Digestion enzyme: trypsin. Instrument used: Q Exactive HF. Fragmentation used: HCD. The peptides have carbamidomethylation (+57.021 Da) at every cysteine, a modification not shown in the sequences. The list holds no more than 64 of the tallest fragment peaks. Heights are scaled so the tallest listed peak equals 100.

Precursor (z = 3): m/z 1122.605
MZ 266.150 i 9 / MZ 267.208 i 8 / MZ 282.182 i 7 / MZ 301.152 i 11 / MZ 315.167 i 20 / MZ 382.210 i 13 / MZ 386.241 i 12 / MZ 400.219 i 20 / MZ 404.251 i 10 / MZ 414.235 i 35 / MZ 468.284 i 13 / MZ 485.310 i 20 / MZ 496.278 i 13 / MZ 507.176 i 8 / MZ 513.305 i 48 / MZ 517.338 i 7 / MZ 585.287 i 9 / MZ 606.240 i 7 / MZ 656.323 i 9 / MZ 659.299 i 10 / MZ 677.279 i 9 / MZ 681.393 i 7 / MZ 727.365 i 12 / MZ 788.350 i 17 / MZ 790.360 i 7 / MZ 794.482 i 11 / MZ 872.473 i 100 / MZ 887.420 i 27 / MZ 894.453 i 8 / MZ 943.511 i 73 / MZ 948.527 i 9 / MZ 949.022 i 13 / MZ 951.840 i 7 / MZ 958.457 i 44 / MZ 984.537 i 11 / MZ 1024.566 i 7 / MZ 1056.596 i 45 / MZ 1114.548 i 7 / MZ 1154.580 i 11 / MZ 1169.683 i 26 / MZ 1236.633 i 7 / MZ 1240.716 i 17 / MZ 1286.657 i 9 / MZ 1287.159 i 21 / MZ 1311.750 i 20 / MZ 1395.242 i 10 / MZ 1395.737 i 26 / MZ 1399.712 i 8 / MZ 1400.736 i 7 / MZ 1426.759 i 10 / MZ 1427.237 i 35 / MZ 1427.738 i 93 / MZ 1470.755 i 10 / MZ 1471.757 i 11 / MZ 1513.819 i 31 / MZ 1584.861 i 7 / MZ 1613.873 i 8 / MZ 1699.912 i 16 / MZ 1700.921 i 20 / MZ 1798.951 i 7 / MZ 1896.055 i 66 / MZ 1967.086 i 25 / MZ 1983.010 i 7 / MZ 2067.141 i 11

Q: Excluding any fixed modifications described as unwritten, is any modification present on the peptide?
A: Yes, this peptide carries oxidation on M10.

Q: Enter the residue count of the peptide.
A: Residues: 32.

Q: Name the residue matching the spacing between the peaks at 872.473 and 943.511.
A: With a residue mass of 71.037, alanine (A) matches the gap of 71.038.

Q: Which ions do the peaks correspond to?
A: [(404.251, "y3+ +KEK"), (517.338, "y4+ +I"), (872.473, "y7+ +PEE"), (943.511, "y8+ +A"), (1056.596, "y9+ +L"), (1169.683, "y10+ +L"), (1240.716, "y11+ +A"), (1311.750, "y12+ +A"), (1426.759, "y13+ +D"), (1513.819, "y14+ +S"), (1699.912, "y16+ +SV"), (1896.055, "y18+ +PV"), (948.527, "y18++"), (1967.086, "y19+ +A"), (1286.657, "y24++"), (1427.237, "y27++ +PAI"), (400.219, "b4+"), (513.305, "b5+ +L"), (681.393, "b7+ +PA"), (794.482, "b8+ +I"), (1399.712, "b13+"), (1470.755, "b14+ +A"), (386.241, "y3-H2O+"), (1395.242, "y27-CH4SO++"), (382.210, "b4-H2O+"), (496.278, "b5-NH3+"), (1024.566, "b10-H2O+"), (1154.580, "b11-NH3+"), (485.310, "a5+"), (282.182, "LPA internal"), (301.152, "VSN internal"), (315.167, "SNL internal"), (414.235, "VSNL internal"), (507.176, "TM[+15.9949]EE internal"), (585.287, "PVSVSD internal"), (949.022, "y18++ isotope"), (1287.159, "y24++ isotope"), (1395.737, "y27-CH4SO++ isotope"), (1427.738, "y27++ isotope"), (1471.757, "b14+ isotope"), (1700.921, "y16+ isotope")]

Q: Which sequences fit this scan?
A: VVSNLPAITM[+15.9949]EEVAPVSVSDAALLAPEEIKEK
Confidence in the match: almost certain, 99%